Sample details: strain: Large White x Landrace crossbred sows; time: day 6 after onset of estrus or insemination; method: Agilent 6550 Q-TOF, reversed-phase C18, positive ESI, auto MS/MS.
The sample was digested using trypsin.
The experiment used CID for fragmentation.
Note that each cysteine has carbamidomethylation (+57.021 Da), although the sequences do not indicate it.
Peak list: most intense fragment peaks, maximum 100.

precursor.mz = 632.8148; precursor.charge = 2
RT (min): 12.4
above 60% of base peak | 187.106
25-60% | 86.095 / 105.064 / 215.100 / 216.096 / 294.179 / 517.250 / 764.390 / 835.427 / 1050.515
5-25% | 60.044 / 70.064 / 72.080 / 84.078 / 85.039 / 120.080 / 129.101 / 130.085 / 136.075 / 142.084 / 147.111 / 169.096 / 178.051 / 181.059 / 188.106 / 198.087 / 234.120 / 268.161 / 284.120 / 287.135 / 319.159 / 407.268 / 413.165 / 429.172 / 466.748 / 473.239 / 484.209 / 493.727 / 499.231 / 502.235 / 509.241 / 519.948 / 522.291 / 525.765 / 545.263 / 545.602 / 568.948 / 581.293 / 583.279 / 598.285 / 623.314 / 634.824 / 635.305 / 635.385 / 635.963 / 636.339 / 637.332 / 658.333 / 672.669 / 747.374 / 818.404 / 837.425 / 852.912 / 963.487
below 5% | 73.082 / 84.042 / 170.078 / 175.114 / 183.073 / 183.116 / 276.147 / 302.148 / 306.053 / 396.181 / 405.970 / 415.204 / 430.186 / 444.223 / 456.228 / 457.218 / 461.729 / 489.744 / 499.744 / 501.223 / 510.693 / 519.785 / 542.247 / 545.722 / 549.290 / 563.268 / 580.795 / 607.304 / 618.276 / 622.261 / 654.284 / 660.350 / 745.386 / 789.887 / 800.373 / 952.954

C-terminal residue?
Lysine, symbol K.

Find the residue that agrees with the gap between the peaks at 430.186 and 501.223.
Here the gap is 71.037, a match for alanine (A) with its residue mass of 71.037.

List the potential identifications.
DVSQAQNDLFK - confident

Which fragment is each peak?
60.044 -> immonium S; 72.080 -> immonium V; 73.082 -> immonium V iso1; 86.095 -> immonium L/I; 120.080 -> immonium F; 129.101 -> y(1)-H2O+; 130.085 -> y(1)-NH3+; 147.111 -> y(1)+; 187.106 -> a(2)+; 198.087 -> internal-SQ-H2O; 215.100 -> b(2)+; 216.096 -> internal-SQ; 284.120 -> b(3)-H2O+; 287.135 -> internal-SQA; 294.179 -> y(2)+; 407.268 -> y(3)+; 413.165 -> b(4)-NH3+; 429.172 -> internal-AQND; 430.186 -> b(4)+; 473.239 -> y(8)-H2O++; 484.209 -> b(5)-NH3+; 501.223 -> b(5)+; 517.250 -> y(9)-NH3++; 522.291 -> y(4)+; 525.765 -> y(9)++; 636.339 -> y(5)+; 747.374 -> y(6)-NH3+; 764.390 -> y(6)+; 818.404 -> y(7)-NH3+; 835.427 -> y(7)+; 963.487 -> y(8)+; 1050.515 -> y(9)+

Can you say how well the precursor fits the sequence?
We calculate m/z 632.8120, so the error is +4.4 ppm.

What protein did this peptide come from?
Aminopeptidase N (ANPEP, P15145), residues 600 to 610; it is shared, with other genes numbering 10.